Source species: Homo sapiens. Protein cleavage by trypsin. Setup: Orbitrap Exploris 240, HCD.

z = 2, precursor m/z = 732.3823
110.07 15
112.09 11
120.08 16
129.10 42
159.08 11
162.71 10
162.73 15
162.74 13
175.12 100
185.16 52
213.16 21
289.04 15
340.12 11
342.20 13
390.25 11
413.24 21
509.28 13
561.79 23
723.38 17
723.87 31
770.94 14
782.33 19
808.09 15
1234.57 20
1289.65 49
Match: LVEAIRTNYNDR (prob. 90%)
Formula: C62H102N20O21
Monoisotopic mass: 1462.7528 Da
Matched intensity: 65%
Bond coverage: 5 of 11
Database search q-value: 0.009
From protein: Large ribosomal subunit protein eL8 (RPL7A, P62424)
Residues: 218-229
Organism: Homo sapiens
Neutral mass: 1462.750 Da
Residues the ladder does not order: L1-V2, I5-R6, T7-D11
Ions assigned: y1+ = 175.12; y6+ = 782.33; y9++ = 561.79; b2+ = 213.16; b3+ = 342.20; b4+ = 413.24; b11+ = 1289.65; y10-NH3+ = 1234.57; a2+ = 185.16; p-H2O++ = 723.38; p-NH3++ = 723.87; R-NH3 immonium = 112.09